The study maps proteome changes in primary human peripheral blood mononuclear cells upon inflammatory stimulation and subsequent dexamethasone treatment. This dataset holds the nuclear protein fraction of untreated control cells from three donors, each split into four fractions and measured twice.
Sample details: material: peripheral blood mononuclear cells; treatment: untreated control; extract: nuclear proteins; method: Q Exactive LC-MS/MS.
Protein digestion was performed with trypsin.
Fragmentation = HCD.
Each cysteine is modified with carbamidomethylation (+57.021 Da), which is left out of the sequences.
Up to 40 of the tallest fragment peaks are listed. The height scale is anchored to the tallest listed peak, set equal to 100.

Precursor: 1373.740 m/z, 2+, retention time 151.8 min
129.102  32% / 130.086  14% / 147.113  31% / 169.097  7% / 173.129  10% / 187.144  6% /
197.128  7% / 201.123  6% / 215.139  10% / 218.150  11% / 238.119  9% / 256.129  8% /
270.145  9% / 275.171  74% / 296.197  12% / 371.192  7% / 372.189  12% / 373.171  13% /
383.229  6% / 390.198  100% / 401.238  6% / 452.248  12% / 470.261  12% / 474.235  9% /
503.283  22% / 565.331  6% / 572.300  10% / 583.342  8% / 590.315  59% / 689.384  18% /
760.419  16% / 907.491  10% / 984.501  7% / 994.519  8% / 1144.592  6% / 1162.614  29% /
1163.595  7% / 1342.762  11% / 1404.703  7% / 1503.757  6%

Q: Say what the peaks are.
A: 390.198 is y4, 275.171 is y3, 590.315 is y6, 129.102 is y1-H2O, 147.113 is y1, 1162.614 is y12, 503.283 is y5, 689.384 is y7, 760.419 is y8, 130.086 is y1-NH3, 373.171 is y4-NH3, 372.189 is y4-H2O, 296.197 is b3-H2O, 470.261 is b5-H2O, 218.150 is y2, 1342.762 is b13, 907.491 is y9, 215.139 is b2, 572.300 is y6-H2O, 238.119 is int. PAS-H2O, 474.235 is int. PASFA, 583.342 is b6-H2O, 994.519 is y10, 256.129 is int. PAS, 371.192 is int. LQE, 1404.703 is y14, 197.128 is b2-H2O, 169.097 is int. PA, 984.501 is b10-H2O, 383.229 is b4-H2O, 401.238 is b4, 187.144 is a2, 1144.592 is y12-H2O, 201.123 is y2-NH3

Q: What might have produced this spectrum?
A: LTVSSLQESGLKVNQPASFAVSLN[Deamidated]GAK (0.99)

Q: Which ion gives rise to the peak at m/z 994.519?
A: That peak, m/z 994.519, is y10: the last 10 residues (SFAVSLNGAK), charge 1+.

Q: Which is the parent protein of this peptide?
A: Filamin-A (FLNA, P21333), residues 2335 to 2361.